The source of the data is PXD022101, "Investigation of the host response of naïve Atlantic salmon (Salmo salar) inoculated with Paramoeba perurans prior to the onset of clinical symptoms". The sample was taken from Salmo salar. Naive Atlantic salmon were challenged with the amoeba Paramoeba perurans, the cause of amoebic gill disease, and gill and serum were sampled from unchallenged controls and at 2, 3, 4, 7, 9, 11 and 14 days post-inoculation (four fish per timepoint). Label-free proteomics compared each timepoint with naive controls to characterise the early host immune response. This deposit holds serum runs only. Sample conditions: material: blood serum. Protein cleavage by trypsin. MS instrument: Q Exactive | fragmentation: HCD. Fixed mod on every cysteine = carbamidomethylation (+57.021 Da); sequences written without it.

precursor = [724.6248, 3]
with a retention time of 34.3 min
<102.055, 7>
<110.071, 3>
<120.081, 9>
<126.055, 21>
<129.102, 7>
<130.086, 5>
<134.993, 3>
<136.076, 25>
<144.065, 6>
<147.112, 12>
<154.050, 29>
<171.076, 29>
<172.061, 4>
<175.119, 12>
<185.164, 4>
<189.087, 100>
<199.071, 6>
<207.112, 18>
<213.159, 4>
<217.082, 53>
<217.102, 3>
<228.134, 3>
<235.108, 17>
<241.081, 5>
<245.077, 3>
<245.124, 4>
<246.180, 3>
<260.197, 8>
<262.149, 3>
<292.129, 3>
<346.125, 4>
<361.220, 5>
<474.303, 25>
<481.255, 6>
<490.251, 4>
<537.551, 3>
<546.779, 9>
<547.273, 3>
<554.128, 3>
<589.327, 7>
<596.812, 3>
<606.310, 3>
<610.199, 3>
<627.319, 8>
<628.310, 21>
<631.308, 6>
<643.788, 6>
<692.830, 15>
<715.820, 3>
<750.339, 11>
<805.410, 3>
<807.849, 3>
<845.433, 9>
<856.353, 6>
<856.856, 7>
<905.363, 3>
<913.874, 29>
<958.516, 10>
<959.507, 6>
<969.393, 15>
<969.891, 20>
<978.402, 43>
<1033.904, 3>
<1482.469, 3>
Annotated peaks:
ion	m/z
imm. E	102.055
imm. Y	136.076
y1	175.119
int. IV-CO	185.164
a2	189.087
b2-H2O	199.071
int. IV	213.159
b2	217.082
int. ED	245.077
y2-NH3	245.124
y2	262.149
b3	346.125
y3	361.220
y4	474.303
y8 2+	481.255
y9 2+	546.779
y5	589.327
y10 2+	628.310
y11 2+	692.830
y12 2+	750.339
y7	805.410
y13 2+	807.849
y14 2+	856.353
y14 2+ 13C	856.856
y15-NH3 2+	905.363
y15 2+	913.874
y16-H2O 2+	969.393
y16-NH3 2+	969.891
y16 2+	978.402
y17-H2O 2+	1033.904
Peptide matches:
1. SEEDD[Dehydrated]DDEYMRSEDIVSR, probability 0.70
2. SEEDDD[Dehydrated]DEYMRSEDIVSR, probability 0.10
3. SEED[Dehydrated]DDDEYMRSEDIVSR, probability 0.05
The doubt is over which residue is modified.
Measured neutral mass: 2170.853 Da